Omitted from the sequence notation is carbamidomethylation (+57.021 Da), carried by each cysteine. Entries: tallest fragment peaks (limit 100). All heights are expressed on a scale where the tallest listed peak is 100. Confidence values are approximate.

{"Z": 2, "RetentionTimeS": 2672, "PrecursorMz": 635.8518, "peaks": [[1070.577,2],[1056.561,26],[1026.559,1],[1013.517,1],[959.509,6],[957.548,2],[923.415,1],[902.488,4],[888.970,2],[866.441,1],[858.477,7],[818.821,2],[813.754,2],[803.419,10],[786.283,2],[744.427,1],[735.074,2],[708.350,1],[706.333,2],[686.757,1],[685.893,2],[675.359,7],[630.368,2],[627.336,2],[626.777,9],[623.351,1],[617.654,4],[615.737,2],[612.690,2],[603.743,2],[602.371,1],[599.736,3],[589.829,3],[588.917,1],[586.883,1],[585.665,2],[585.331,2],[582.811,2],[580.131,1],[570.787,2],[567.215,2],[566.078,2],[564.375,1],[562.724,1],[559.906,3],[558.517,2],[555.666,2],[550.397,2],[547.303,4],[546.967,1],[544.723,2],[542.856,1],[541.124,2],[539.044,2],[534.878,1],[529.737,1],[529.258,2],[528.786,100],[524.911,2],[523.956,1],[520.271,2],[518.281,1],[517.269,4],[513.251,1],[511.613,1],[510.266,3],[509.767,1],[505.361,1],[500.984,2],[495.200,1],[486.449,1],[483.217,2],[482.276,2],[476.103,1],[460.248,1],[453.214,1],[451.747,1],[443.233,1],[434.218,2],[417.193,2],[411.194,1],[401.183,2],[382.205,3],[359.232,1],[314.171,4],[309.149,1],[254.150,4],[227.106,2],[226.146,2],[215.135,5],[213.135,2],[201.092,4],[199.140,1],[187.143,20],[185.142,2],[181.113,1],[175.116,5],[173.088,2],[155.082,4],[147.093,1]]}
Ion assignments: 434.218: y3; 547.303: y4; 675.359: y5; 803.419: y6; 902.488: y7; 451.747: y7^2; 959.509: y8; 1056.561: y9; 528.786: y9^2; 585.331: y10^2; 417.193: y3-NH3; 443.233: y7-NH3^2; 520.271: y9-NH3^2; 187.143: a2; 627.336: precursor-NH3^2; 155.082: int. PG; 254.150: int. PGV; 510.266: int. PGVQQ; 623.351: int. PGVQQL
Rank 1: TLPGVQQLCVR
Estimated probability: 0.99
Mods: only the fixed ones; Precursor error: +2.1 ppm; Explained intensity: 55%; Backbone bonds with an ion: 8 of 10; From protein: T-complex protein 1 subunit delta (TGME49_272910, A0A125YUI8); Location: 445-455; Taxon: Toxoplasma gondii; Order taken from the database: C9-R11

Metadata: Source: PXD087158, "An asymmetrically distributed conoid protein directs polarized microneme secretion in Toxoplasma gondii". Derived from Toxoplasma gondii ME49. Experimental condition: extract: streptavidin enrichment of biotinylated proteins, in-gel tryptic digest. The sample was digested using trypsin.